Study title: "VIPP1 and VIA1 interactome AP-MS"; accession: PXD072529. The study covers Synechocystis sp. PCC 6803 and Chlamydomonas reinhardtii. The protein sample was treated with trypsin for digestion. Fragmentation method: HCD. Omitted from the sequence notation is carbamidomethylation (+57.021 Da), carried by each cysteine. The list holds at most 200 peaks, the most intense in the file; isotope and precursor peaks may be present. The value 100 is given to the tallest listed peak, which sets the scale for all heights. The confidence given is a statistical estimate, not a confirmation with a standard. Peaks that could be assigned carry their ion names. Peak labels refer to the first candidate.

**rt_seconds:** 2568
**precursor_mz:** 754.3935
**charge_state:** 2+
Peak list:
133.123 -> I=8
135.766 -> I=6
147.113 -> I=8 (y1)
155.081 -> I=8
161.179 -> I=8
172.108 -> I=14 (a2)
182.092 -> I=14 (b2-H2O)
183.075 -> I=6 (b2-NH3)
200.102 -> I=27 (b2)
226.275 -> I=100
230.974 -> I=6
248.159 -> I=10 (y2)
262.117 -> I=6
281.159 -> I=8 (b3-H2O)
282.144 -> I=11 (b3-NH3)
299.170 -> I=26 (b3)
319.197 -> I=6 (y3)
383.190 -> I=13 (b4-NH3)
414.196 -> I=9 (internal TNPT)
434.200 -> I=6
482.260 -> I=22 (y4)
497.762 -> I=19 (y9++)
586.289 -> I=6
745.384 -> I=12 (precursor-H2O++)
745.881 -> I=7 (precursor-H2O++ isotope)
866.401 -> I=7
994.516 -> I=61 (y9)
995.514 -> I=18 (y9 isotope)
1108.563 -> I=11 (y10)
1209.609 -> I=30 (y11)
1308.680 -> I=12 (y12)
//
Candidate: QAVTNPTNTVYATK [99%]
PTMs: none; Molecular formula: C65H106N18O23; Intensity explained: 68%; From protein: Uncharacterized protein (CHLRE_09g393200v5, A0A2K3DDD4); Location: 95-108; Residues whose order the peaks leave open: Q1-A2, P6-V10